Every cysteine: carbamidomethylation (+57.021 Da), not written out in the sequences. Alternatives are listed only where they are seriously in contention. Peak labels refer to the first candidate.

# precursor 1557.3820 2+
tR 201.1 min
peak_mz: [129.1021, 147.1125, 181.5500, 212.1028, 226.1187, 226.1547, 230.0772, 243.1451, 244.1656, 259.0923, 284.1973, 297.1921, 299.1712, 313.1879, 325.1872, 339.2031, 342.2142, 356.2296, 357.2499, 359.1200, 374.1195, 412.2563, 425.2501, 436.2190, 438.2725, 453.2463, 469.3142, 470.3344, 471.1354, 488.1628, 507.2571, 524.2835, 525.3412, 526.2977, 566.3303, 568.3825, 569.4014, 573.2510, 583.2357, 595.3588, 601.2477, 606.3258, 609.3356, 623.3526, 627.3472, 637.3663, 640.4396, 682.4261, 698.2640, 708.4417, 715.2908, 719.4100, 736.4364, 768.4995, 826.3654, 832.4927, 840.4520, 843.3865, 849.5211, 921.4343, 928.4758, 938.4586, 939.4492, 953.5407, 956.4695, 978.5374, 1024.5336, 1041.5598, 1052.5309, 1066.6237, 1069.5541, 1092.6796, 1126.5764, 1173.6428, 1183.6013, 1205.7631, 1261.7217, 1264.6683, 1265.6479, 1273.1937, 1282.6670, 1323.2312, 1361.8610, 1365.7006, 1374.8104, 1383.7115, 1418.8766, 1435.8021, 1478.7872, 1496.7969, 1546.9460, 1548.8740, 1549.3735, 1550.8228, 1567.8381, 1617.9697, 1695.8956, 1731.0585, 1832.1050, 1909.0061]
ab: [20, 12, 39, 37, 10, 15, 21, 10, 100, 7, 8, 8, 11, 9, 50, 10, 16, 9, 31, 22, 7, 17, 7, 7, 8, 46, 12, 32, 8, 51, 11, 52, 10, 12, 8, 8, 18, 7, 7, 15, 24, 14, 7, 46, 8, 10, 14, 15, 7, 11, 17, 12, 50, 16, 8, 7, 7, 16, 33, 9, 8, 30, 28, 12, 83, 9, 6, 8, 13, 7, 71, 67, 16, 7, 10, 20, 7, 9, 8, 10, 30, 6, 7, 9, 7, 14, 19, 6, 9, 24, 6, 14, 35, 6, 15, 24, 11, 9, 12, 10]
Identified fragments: y1 (147.1125) | y2 (244.1656) | y3 (357.2499) | y4 (470.3344) | y5 (569.4014) | y6 (640.4396) | y7 (768.4995) | y10 (1092.6796) | y11 (1205.7631) | y13 (1361.8610) | y14 (1418.8766) | y15 (1546.9460) | y16 (1617.9697) | y17 (1731.0585) | y18 (1832.1050) | b2 (230.0772) | b3 (359.1200) | b4 (488.1628) | b5 (601.2477) | b6 (715.2908) | b7 (843.3865) | b8 (956.4695) | b9 (1069.5541) | b10 (1126.5764) | b11 (1183.6013) | b12 (1282.6670) | b13 (1383.7115) | b14 (1496.7969) | b15 (1567.8381) | b16 (1695.8956) | b19 (1909.0061) | b23++ (1173.6428) | b25++ (1273.1937) | b28++ (1435.8021) | y1-H2O (129.1021) | y2-H2O (226.1547) | b4-NH3 (471.1354) | b5-H2O (583.2357) | b6-NH3 (698.2640) | b7-NH3 (826.3654) | b8-H2O (938.4586) | b8-NH3 (939.4492) | b9-NH3 (1052.5309) | b12-NH3 (1265.6479) | b13-H2O (1365.7006) | b14-H2O (1478.7872) | b15-NH3 (1550.8228) | a5 (573.2510) | a8 (928.4758) | a9 (1041.5598) | prec-NH3++ (1548.8740) | internal PN (212.1028) | internal NK (243.1451) | internal EE (259.0923) | internal LLG (284.1973) | internal QAV (299.1712) | internal IAQ (313.1879) | internal LPN (325.1872) | internal LNK (356.2296) | internal DEE (374.1195) | internal IQAV (412.2563) | internal LPNI (438.2725) | internal PNIQ (453.2463) | internal LNKL (469.3142) | internal PNIQA (524.2835) | internal PNIQAV (623.3526) | prec-NH3++ M+1 (1549.3735)
Likeliest peptide: NDEELNKLLGGVTIAQGGVLPNIQAVLLPK
Assignment confidence: very high
Mods: none
Share of listed intensity explained: 78%
Order not fixed by the main ion series: N1-D2, G18-V19, P21-I23

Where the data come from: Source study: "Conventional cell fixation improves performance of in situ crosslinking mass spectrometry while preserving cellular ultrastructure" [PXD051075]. Species listed for the study: Escherichia coli and Homo sapiens. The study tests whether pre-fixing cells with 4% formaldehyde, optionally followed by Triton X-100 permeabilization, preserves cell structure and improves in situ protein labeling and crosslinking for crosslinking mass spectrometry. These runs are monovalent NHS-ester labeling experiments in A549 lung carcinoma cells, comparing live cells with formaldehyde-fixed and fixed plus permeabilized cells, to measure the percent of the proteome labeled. Experimental condition: strain: A549; material: cells; treatment: no fixation; dose: 1 mM labeling reagent; time: 30 min labeling; medium: Ham's F-12K with 10% FBS. The protein sample was treated with trypsin for digestion. Acquisition details: instrument Orbitrap Eclipse, fragmentation HCD.